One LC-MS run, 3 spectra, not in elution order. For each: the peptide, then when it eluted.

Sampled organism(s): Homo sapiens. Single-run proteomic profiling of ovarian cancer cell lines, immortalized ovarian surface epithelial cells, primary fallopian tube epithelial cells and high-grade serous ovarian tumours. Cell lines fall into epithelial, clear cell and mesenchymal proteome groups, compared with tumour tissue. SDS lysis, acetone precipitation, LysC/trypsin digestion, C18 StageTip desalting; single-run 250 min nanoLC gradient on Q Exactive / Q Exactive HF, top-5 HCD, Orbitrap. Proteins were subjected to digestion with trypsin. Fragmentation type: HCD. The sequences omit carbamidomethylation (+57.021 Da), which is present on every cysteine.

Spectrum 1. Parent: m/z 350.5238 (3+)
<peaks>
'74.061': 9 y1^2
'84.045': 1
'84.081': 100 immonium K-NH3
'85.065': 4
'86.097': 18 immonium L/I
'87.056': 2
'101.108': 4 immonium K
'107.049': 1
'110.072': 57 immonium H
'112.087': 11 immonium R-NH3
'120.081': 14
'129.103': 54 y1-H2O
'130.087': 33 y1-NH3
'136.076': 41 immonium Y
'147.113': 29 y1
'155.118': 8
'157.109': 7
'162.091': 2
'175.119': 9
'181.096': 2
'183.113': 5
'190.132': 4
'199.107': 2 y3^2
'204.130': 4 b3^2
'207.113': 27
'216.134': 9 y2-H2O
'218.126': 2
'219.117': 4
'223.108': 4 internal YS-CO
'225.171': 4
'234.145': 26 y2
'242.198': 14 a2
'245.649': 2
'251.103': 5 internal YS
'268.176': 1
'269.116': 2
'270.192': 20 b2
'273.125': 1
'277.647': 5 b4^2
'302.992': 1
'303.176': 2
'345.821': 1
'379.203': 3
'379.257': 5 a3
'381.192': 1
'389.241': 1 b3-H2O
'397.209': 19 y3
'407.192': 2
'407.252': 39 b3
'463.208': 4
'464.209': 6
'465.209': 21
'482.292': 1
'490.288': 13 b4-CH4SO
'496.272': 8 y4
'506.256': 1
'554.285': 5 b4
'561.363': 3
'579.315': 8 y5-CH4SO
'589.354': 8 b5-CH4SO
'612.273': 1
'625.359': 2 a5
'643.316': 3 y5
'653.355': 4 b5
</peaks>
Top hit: RIHM[Oxidation]VYSK
How sure: firm, 99%
Alternatives: none
RT (min): 16.7

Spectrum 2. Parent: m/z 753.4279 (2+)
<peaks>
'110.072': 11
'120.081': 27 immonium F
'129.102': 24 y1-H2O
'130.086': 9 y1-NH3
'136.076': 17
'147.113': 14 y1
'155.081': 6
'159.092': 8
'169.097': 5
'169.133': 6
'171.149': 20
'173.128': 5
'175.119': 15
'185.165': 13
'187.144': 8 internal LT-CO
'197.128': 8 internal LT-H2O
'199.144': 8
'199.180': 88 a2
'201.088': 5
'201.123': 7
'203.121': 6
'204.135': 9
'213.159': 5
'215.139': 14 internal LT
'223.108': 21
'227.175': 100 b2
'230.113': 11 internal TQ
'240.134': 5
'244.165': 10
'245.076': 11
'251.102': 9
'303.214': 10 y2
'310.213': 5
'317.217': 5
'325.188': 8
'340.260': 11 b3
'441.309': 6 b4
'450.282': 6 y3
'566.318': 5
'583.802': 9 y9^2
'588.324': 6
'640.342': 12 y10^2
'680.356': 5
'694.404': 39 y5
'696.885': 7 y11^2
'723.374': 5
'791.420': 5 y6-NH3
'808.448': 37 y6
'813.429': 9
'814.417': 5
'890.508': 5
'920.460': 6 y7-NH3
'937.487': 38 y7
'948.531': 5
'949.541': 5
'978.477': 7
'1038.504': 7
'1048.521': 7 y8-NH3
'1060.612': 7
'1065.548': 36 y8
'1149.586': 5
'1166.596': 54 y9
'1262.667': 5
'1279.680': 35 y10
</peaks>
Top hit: ILLTQENPFFRK
How sure: firm, 99%
Alternatives: none
RT (min): 136.2

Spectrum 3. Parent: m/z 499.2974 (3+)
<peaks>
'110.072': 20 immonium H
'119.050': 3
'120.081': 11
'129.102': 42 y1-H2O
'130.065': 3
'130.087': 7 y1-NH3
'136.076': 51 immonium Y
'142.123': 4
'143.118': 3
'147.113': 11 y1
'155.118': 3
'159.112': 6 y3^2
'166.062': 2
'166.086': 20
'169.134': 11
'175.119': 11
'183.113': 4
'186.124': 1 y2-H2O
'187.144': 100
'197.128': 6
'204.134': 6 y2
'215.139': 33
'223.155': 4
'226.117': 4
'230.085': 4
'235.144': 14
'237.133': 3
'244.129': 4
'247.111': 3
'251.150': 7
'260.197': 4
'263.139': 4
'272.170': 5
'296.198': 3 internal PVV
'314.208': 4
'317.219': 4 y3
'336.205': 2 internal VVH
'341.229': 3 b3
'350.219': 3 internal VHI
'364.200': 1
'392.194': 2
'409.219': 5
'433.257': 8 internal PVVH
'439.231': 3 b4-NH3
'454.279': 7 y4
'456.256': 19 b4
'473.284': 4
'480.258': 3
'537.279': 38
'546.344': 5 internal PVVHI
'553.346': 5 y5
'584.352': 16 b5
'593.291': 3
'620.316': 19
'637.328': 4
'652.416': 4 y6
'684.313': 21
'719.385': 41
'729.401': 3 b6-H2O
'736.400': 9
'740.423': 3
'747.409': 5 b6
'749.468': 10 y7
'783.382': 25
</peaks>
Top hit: RLADKYPVVHIGK
How sure: firm, 99%
Alternatives: none
RT (min): 58.6